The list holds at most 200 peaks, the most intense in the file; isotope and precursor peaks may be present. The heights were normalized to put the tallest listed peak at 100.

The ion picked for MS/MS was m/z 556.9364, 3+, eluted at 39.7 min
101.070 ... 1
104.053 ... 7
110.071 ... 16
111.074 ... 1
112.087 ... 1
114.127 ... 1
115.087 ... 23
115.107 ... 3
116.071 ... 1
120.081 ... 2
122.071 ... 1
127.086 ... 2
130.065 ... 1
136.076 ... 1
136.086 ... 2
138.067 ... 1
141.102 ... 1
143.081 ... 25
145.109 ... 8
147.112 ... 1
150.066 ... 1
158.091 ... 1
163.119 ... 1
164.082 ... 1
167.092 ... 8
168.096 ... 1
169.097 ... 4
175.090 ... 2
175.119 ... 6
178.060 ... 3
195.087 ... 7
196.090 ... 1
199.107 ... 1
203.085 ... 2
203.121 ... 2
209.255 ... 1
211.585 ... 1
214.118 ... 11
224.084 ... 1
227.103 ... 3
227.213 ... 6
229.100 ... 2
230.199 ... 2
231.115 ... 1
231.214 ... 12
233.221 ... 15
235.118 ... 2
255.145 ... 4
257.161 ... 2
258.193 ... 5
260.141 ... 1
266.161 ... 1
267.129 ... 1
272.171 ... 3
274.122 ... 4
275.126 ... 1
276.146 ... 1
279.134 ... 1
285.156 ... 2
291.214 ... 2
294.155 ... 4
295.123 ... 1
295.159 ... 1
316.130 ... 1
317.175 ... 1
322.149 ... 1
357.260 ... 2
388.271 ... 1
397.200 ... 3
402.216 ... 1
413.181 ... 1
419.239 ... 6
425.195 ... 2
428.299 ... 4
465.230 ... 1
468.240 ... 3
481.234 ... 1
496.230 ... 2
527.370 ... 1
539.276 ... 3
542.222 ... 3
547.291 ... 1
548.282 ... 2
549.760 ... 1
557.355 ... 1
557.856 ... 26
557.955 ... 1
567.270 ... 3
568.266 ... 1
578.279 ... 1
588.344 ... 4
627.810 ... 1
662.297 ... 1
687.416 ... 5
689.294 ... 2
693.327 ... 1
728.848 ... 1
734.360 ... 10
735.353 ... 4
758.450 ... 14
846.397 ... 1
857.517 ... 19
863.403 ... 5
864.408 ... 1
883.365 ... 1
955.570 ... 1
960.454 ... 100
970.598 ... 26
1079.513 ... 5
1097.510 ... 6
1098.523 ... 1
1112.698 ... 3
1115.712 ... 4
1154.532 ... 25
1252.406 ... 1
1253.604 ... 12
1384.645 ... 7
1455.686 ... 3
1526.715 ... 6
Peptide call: AAAAMVGHPEWEFPR 99%
Formula: C76H109N21O20S; Calculated mass: 1667.7878 Da; Cleavages seen: 13 of 14; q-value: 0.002; Precursor neutral mass: 1667.787 Da
Assigned peaks: 960.454 y7, 1154.532 y9, 143.081 b2, 110.071 H immonium, 1253.604 y10, 214.118 b3, 734.360 y5, 167.092 internal-GH-CO, 1384.645 y11, 104.053 M immonium, 195.087 internal-GH, 1526.715 y13, 419.239 y3, 1097.510 y8, 175.119 y1, 863.403 y6, 1079.513 y8-H2O, 255.145 y2-NH3, 294.155 internal-VGH, 274.122 internal-AAM, 1455.686 y12, 542.222 internal-PEWE, 115.107 tag reporter, 272.171 y2, 227.103 internal-PE, 175.090 internal-AM-CO, 203.121 internal-MV-CO, 203.085 internal-AM, 235.118 internal-HP, 689.294 internal-PEWEF, 285.156 b4, 548.282 y4, 257.161 a4, 120.081 F immonium, 425.195 internal-MVGH, 199.107 internal-PE-CO, 413.181 internal-PEW, 1098.523 y8 iso1, 402.216 y3-NH3, 316.130 internal-EW, 112.087 R-NH3 immonium, 231.115 internal-MV, 158.091 y1-NH3, 295.159 internal-VGH iso1, 196.090 internal-GH iso1, 864.408 y6 iso1, 275.126 internal-AAM iso1, 111.074 H immonium iso1, 168.096 internal-GH-CO iso1

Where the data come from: Species listed for the study: Triticum aestivum and Triticum turgidum subsp. durum. Flour extracted with 50% 1-propanol/Tris/DTT (total extractable protein), acetone precipitation, trypsin digestion, iTRAQ 4-plex labelling, high-pH RP fractionation into 12 fractions, nanoLC on PepMap C18 with Q Exactive HF DDA. The peptides result from digestion with trypsin. Measured on Q Exactive HF.